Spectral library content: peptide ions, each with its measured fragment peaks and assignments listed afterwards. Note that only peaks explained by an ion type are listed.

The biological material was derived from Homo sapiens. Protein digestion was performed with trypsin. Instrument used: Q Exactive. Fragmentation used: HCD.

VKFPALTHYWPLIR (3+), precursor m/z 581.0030
mass:136.076 ab:2352 annotation:Imm-Y
mass:141.102 ab:2007 annotation:internal-PA-CO
mass:159.091 ab:1680 annotation:Imm-W
mass:169.097 ab:4372 annotation:internal-PA
mass:175.119 ab:4435 annotation:y1
mass:211.144 ab:1178 annotation:b2-NH3
mass:217.134 ab:1376 annotation:internal-FP-CO
mass:228.171 ab:5164 annotation:b2
mass:239.114 ab:1301 annotation:internal-TH
mass:245.128 ab:1845 annotation:internal-FP
mass:276.171 ab:478 annotation:internal-KF
mass:282.181 ab:2898 annotation:internal-PAL
mass:316.165 ab:2411 annotation:internal-FPA
mass:357.228 ab:1044 annotation:b3-H2O
mass:375.239 ab:4305 annotation:b3
mass:383.229 ab:1133 annotation:internal-PALT
mass:402.178 ab:981 annotation:internal-THY
mass:429.249 ab:1122 annotation:internal-FPAL
mass:481.314 ab:1108 annotation:y4-NH3
mass:492.774 ab:2747 annotation:y7++
mass:498.341 ab:7799 annotation:y4
mass:520.291 ab:1354 annotation:b9-H2O++
mass:543.301 ab:1902 annotation:y8++
mass:543.801 ab:1972 annotation:y8++ 13C
mass:599.842 ab:1780 annotation:y9++
mass:635.359 ab:1266 annotation:y10++
mass:635.861 ab:1331 annotation:y10++ 13C
mass:674.881 ab:1097 annotation:y11-H2O++
mass:683.352 ab:1125 annotation:internal-PALTHY
mass:683.885 ab:9999 annotation:y11++
mass:748.413 ab:1018 annotation:y12-H2O++
mass:748.914 ab:1300 annotation:y12-NH3++
mass:757.419 ab:7095 annotation:y12++
mass:847.483 ab:9276 annotation:y6
mass:984.541 ab:7647 annotation:y7
mass:1085.587 ab:4892 annotation:y8
mass:1198.684 ab:1503 annotation:y9
Estimated confidence: 0.99

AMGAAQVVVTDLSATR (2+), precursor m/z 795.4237
mass:129.067 ab:242 annotation:internal-GA
mass:175.091 ab:989 annotation:a2
mass:175.120 ab:727 annotation:y1
mass:200.104 ab:2021 annotation:internal-AQ
mass:203.086 ab:985 annotation:b2
mass:228.136 ab:332 annotation:internal-QV
mass:260.108 ab:3205 annotation:b3
mass:271.142 ab:1401 annotation:internal-AAQ
mass:276.168 ab:247 annotation:y2
mass:299.173 ab:721 annotation:internal-AQV
mass:303.150 ab:1175 annotation:a4
mass:328.163 ab:517 annotation:internal-GAAQ
mass:331.145 ab:1955 annotation:b4
mass:347.205 ab:359 annotation:y3
mass:370.210 ab:350 annotation:internal-AAQV
mass:374.187 ab:611 annotation:a5
mass:402.181 ab:874 annotation:b5
mass:434.238 ab:817 annotation:y4
mass:513.211 ab:431 annotation:b6-NH3
mass:530.239 ab:840 annotation:b6
mass:547.323 ab:3144 annotation:y5
mass:601.315 ab:286 annotation:a7
mass:629.309 ab:997 annotation:b7
mass:662.351 ab:1176 annotation:y6
mass:728.380 ab:374 annotation:b8
mass:763.398 ab:3337 annotation:y7
mass:862.467 ab:5322 annotation:y8
mass:961.536 ab:9999 annotation:y9
mass:1060.607 ab:5151 annotation:y10
mass:1170.650 ab:333 annotation:y11-H2O
mass:1171.643 ab:950 annotation:y11-NH3
mass:1188.666 ab:3410 annotation:y11
mass:1259.703 ab:2434 annotation:y12
mass:1330.738 ab:277 annotation:y13
mass:1387.763 ab:867 annotation:y14
Estimated confidence: 0.99

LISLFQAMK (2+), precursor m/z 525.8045
mass:129.102 ab:669 annotation:y1-H2O
mass:130.086 ab:376 annotation:y1-NH3
mass:147.113 ab:709 annotation:y1
mass:173.129 ab:897 annotation:internal-IS-CO
mass:199.181 ab:9999 annotation:a2
mass:200.103 ab:278 annotation:internal-QA
mass:201.124 ab:975 annotation:internal-IS
mass:227.176 ab:1971 annotation:b2
mass:276.134 ab:1649 annotation:internal-FQ
mass:278.154 ab:616 annotation:y2
mass:296.198 ab:694 annotation:b3-H2O
mass:314.208 ab:425 annotation:b3
mass:331.143 ab:269 annotation:internal-QAM
mass:347.171 ab:1006 annotation:internal-FQA
mass:348.193 ab:551 annotation:internal-SLF
mass:349.191 ab:1903 annotation:y3
mass:389.219 ab:235 annotation:internal-LFQ
mass:459.238 ab:496 annotation:y4-H2O
mass:460.218 ab:618 annotation:y4-NH3
mass:476.251 ab:592 annotation:internal-SLFQ
mass:477.250 ab:957 annotation:y4
mass:624.317 ab:2320 annotation:y5
mass:737.401 ab:774 annotation:y6
mass:807.415 ab:159 annotation:y7-NH3
mass:824.433 ab:8700 annotation:y7
mass:937.520 ab:985 annotation:y8
Estimated confidence: 0.99